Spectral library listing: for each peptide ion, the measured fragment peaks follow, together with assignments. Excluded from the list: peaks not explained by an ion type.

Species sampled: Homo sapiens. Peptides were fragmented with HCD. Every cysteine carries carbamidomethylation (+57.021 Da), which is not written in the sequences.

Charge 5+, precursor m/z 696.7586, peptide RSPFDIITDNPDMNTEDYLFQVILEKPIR
603.292=100 <b5+> | 716.376=97 <b6+> | 136.076=33 <Imm-Y> | 621.885=31 <y10++> | 868.567=30 <y7+> | 755.483=27 <y6+>
829.463=26 <b7+> | 817.474=26 <y13++> | 120.082=25 <Imm-F> | 513.352=21 <y4+> | 967.636=21 <y8+> | 642.398=17 <y5+>
213.088=16 <internal PD> | 385.258=15 <y3+> | 1095.698=14 <y9+> | 678.428=13 <y11++> | 1242.769=12 <y10+> | 760.462=12 <y12++ isotope>
276.135=12 <internal FQ> | 1161.599=11 <y19++ isotope> | 881.995=11 <y14++> | 759.960=11 <y12++> | 1159.584=10 <b10+> | 331.127=9 <internal TDN>
217.083=9 <internal TD> | 458.173=8 <internal NPDM> | 175.120=8 <y1+> | 465.758=8 <b8++> | 279.099=8 <internal DY> | 1045.541=7 <b9+>
251.104=7 <internal DY-CO> | 932.526=7 <y15++> | 774.401=7 <y19+++> | 548.353=7 <y9++> | 989.546=7 <y16++> | 488.263=7 <b4+>
1161.107=6 <y19++> | 981.034=6 <y16-NH3++> | 539.841=6 <y9-NH3++> | 1055.564=6 <y17++ isotope> | 358.692=5 <b6++> | 484.322=5 <y8++>
1152.594=5 <y19-NH3++> | 230.079=5 <internal DN> | 392.184=5 <internal DYL> | 215.140=5 <internal IT> | 346.126=5 <internal TED> | 415.232=5 <b7++>
375.205=5 <internal FQV> | 677.827=4 <b12-NH3++> | 344.130=4 <internal PDM> | 216.099=4 <internal NT> | 389.219=4 <internal LFQ> | 980.544=4 <y16-H2O++>
1055.065=4 <y17++> | 244.144=4 <b2+> | 442.158=3 <internal DNPD> | 327.131=3 <internal DNP> | 447.189=3 <internal SPFD> | 360.157=3 <internal PFD>
378.243=3 <y6++>
Confidence: 99%

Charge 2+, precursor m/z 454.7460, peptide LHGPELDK
658.340=100 <y6+> | 398.203=84 <y7++> | 251.150=77 <b2+> | 110.071=29 <Imm-H> | 223.155=27 <a2+> | 284.124=22 <internal GPE>
262.139=22 <y2+> | 147.113=22 <y1+> | 375.223=17 <y3+> | 129.102=16 <y1-H2O+> | 130.086=15 <y1-NH3+> | 601.319=15 <y5+>
534.267=11 <b5+> | 308.171=11 <b3+> | 195.088=9 <internal HG> | 795.398=8 <y7+> | 397.208=7 <internal GPEL> | 421.182=6 <internal HGPE>
155.081=6 <internal GP> | 227.102=6 <internal PE> | 640.330=6 <y6-H2O+> | 244.129=4 <y2-H2O+> | 762.378=4 <b7+> | 340.186=4 <internal PEL>
127.087=4 <internal GP-CO> | 647.350=4 <b6+> | 506.272=3 <a5+> | 389.197=3 <y7-H2O++> | 243.134=3 <internal EL> | 504.267=3 <y4+>
245.113=2 <y2-NH3+> | 516.256=2 <b5-H2O+> | 486.255=2 <y4-H2O+> | 619.355=2 <a6+> | 357.213=2 <y3-H2O+> | 445.740=2 <precursor-H2O++>
266.113=2 <internal GPE-H2O> | 290.160=2 <b3-H2O+> | 199.107=1 <internal PE-CO> | 167.092=1 <internal HG-CO> | 209.092=1 <internal PE-H2O> | 229.118=1 <internal LD>
629.343=1 <b6-H2O+> | 583.308=1 <y5-H2O+>
Confidence: 99%

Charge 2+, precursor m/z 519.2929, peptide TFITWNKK
221.128=100 <a2+> | 789.460=42 <y6+> | 676.376=40 <y5+> | 249.123=32 <b2+> | 575.329=13 <y4+> | 120.081=13 <Imm-F>
389.250=10 <y3+> | 243.145=9 <internal NK> | 275.207=8 <y2+> | 129.102=7 <y1-H2O+> | 233.165=7 <internal FI-CO> | 288.134=5 <internal TW>
159.091=5 <Imm-W> | 772.440=5 <y6-NH3+> | 301.129=4 <internal WN> | 395.233=4 <y6++> | 468.767=4 <y7++> | 771.446=3 <y6-H2O+>
147.113=3 <y1+> | 936.528=3 <y7+> | 659.350=3 <y5-NH3+> | 260.139=3 <internal TW-CO> | 372.224=3 <y3-NH3+> | 215.138=2 <internal IT>
515.262=2 <internal ITWN> | 362.206=2 <b3+> | 130.086=2 <y1-NH3+> | 658.367=2 <y5-H2O+> | 402.176=2 <internal TWN> | 558.305=2 <y4-NH3+>
257.197=2 <y2-H2O+> | 261.159=2 <internal FI> | 429.224=2 <internal WNK> | 187.144=2 <internal IT-CO> | 530.272=2 <internal TWNK> | 548.284=1 <internal FITW>
338.691=1 <y5++> | 463.253=1 <b4+> | 510.287=1 <precursor-H2O++>
Confidence: 99%